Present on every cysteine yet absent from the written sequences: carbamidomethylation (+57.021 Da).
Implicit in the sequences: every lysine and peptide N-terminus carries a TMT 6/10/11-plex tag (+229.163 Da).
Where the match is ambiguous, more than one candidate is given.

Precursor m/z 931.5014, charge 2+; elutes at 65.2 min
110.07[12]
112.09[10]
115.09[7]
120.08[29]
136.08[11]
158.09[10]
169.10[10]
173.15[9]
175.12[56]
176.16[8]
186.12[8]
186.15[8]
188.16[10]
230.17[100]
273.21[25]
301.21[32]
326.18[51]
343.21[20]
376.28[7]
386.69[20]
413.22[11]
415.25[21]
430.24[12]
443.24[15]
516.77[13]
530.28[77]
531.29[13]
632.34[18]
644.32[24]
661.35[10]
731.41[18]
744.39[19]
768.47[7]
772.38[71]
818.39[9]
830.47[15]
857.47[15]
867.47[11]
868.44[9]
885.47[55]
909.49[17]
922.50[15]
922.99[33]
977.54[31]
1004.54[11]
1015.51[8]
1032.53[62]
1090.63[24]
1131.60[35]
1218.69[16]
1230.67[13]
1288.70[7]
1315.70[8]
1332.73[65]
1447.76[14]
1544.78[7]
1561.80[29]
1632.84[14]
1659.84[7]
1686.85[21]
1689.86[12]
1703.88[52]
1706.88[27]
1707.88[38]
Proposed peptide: ANDNQLFVVTTSPAR (prob. 99%)
PTMs: only the fixed ones | Elemental formula: C78[13C]4H133N22[15N]O26 | Monoisotopic mass: 1860.9897 Da | Mass error: -0.8 ppm | Explained intensity: 75% | Cleavages seen: 13 of 14 | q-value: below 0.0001 | Species: Drosophila melanogaster | Neutral mass: 1860.988 Da
Assigned peaks: 112.09 [imm R-NH3] | 120.08 [imm F] | 158.09 [y1-NH3] | 169.10 [internal PA] | 175.12 [y1] | 230.17 [whole tag] | 273.21 [a1] | 301.21 [b1] | 326.18 [y3-NH3] | 343.21 [y3] | 413.22 [y4-NH3] | 415.25 [b2] | 430.24 [y4] | 530.28 [b3] | 531.29 [y5] | 632.34 [y6] | 644.32 [b4] | 731.41 [y7] | 744.39 [a5] | 772.38 [b5] | 830.47 [y8] | 857.47 [a6] | 868.44 [b6-NH3] | 885.47 [b6] | 922.50 [precursor-H2O++] | 922.99 [precursor-NH3++] | 977.54 [y9] | 1004.54 [a7] | 1015.51 [b7-NH3] | 1032.53 [b7] | 1090.63 [y10] | 1131.60 [b8] | 1218.69 [y11] | 1230.67 [b9] | 1315.70 [y12-NH3] | 1332.73 [y12] | 1447.76 [y13] | 1544.78 [y14-NH3] | 1561.80 [y14]

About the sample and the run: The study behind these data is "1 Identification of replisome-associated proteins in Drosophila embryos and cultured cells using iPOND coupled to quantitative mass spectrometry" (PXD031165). The sample analysed here came from Drosophila melanogaster. Conditions of this sample: extract: iPOND streptavidin pull-down of EdU-labelled nascent chromatin; multiplexed conditions: EdU pulse and thymidine chase replicates. The proteins underwent trypsin digestion. Peptide fragmentation: HCD.